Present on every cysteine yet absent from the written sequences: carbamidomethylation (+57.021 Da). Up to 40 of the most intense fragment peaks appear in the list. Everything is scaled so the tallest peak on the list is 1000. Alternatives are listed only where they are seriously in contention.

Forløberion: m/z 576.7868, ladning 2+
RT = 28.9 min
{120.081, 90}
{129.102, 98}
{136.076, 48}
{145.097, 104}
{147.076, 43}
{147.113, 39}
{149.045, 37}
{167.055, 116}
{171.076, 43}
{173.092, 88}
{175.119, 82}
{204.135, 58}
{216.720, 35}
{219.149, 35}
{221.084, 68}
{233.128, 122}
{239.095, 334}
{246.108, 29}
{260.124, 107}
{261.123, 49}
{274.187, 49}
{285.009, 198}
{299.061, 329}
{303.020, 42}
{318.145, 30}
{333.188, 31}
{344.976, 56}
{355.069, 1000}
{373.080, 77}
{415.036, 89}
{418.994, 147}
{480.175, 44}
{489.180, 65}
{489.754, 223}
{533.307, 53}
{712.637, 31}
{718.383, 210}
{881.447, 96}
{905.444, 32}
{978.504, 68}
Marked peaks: 175.119 (y1), 333.188 (y3), 533.307 (y5), 718.383 (y7), 881.447 (y8), 978.504 (y9), 489.754 (y9++), 147.076 (a2), 136.076 (imm. Y)
Best hit: SSPYGQSIASR
Reliability: confident
PTMs: none
Elemental formula: C48H77N15O18
Precursor mass error: +1.7 ppm
Share of listed intensity explained: 19%
Protein: Invasion-inducing protein TIAM1/CDC24 and related RhoGEF GTPases (A0A0F7SRI7)
Organism: Phaffia rhodozyma

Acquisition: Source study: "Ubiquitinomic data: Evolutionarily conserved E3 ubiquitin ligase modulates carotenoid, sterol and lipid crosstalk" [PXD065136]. The analysed material came from Phaffia rhodozyma. Sample details: strain: CBS 6938; material: cells; time: 12 h culture; extract: K-ε-GG ubiquitin remnant peptide enrichment. The enzyme used for digestion was trypsin. Note that the data were acquired on Q Exactive HF-X with HCD fragmentation.